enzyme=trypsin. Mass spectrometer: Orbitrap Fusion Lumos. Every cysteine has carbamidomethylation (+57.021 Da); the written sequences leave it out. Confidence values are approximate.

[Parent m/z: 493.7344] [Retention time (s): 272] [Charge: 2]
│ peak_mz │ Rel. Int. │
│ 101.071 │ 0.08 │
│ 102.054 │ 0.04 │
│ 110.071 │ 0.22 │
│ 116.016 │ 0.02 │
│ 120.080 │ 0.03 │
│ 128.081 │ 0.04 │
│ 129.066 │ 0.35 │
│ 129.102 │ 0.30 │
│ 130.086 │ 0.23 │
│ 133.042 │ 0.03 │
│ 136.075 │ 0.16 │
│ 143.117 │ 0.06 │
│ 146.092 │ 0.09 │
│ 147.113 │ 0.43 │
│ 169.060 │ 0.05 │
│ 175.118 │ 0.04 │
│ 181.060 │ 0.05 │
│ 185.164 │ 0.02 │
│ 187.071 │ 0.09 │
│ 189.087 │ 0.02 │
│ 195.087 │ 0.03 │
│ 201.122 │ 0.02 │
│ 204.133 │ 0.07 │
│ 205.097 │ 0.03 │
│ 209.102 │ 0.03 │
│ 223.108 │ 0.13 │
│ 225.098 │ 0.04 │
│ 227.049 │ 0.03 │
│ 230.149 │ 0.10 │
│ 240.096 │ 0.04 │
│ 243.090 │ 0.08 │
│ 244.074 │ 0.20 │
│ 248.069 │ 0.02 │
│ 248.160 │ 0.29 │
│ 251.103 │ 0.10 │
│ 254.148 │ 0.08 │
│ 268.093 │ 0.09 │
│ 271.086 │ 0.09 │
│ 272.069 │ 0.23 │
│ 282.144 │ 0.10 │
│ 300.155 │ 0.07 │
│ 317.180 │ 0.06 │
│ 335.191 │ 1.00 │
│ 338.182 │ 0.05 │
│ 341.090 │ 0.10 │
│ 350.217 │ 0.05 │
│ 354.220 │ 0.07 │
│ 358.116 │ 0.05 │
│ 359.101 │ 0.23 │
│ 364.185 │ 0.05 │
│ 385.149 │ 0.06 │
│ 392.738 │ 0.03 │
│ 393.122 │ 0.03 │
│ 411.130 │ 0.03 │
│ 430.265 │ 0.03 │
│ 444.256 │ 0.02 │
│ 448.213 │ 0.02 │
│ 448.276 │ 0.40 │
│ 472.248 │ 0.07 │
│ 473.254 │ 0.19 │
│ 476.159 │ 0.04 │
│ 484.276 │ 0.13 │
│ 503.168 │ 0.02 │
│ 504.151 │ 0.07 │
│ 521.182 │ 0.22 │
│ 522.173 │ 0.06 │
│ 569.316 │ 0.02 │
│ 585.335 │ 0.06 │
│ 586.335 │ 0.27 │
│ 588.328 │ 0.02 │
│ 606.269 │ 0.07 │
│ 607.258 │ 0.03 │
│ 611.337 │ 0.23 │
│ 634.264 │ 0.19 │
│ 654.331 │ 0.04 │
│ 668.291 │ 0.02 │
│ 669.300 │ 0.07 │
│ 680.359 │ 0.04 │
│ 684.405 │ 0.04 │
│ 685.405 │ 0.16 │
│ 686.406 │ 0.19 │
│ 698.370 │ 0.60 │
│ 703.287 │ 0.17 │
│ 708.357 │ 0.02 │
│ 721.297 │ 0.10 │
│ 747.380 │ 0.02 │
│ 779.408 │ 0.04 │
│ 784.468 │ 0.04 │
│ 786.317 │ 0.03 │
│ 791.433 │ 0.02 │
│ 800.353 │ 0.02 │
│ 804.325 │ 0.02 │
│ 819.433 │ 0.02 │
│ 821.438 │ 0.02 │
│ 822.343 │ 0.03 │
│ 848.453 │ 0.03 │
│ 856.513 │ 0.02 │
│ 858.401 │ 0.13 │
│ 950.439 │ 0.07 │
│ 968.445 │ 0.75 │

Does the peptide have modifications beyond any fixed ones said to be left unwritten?
No reportable modification.

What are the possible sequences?
QCSYISTK
ID confidence: high
Close rivals: none close

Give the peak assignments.
mz,ion
335.19,y3
698.37,y6
147.11,y1
448.28,y4
129.10,y1-18
248.16,y2
611.34,y5
130.09,y1-17
272.07,b2-17
359.10,b3-17
521.18,b4-18
634.26,b5-18
136.08,immonium Y
858.40,y7
223.11,int(SY-28)
251.10,int(SY)
230.15,y2-18
721.30,b6-18
271.09,b2-18
101.07,a1
317.18,y3-18
364.19,int(SYI)
358.12,b3-18
680.36,y6-18
133.04,immonium C(cam)
393.12,int(CSY-18)
822.34,b7-18
411.13,int(CSY)
430.27,y4-18
201.12,int(IS)
189.09,int(ST)
248.07,int(CS)

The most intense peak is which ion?
That peak, m/z 335.191, is y3: the last 3 residues (STK), charge 1+.